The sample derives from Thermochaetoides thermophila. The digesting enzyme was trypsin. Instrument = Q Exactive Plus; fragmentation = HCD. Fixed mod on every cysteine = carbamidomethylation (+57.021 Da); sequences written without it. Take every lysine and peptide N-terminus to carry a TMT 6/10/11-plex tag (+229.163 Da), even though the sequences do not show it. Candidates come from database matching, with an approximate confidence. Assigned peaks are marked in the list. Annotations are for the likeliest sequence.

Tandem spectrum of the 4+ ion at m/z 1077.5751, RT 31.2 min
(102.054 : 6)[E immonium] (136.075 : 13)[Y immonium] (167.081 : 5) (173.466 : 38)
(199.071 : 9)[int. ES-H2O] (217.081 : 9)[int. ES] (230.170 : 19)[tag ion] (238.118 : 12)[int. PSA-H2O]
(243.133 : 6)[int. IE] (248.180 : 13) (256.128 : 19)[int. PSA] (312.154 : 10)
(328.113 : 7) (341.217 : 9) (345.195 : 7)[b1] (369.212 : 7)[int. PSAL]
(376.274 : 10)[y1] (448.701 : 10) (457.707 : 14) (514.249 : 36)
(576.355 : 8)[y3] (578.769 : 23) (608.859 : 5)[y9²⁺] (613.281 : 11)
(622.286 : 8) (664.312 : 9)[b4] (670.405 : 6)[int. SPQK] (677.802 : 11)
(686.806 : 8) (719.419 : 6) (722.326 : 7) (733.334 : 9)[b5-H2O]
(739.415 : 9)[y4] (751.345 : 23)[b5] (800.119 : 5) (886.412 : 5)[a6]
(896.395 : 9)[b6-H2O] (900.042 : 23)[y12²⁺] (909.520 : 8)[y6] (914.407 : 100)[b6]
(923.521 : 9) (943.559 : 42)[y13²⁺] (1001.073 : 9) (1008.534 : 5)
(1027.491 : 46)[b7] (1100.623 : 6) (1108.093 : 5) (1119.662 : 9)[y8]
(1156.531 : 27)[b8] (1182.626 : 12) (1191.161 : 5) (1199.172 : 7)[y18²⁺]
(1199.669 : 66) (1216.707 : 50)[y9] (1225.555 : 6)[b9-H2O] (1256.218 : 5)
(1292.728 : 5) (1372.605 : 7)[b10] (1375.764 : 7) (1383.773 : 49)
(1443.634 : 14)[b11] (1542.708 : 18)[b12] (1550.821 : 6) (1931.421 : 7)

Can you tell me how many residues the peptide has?
34 residues long.

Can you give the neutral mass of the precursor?
The value is 4306.271 Da, the product of (m/z − 1.00728) and 4.

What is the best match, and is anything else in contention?
* N(deam)GFDSYIESEAVPSALPTAQNSPQKPPLGLYAEK (0.99)

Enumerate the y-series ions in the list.
y1, y3, y4, y6, y8, y9, y12, y13 and y18.

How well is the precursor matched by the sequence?
The m/z should be 1077.5727 in theory, so the error is +2.2 ppm.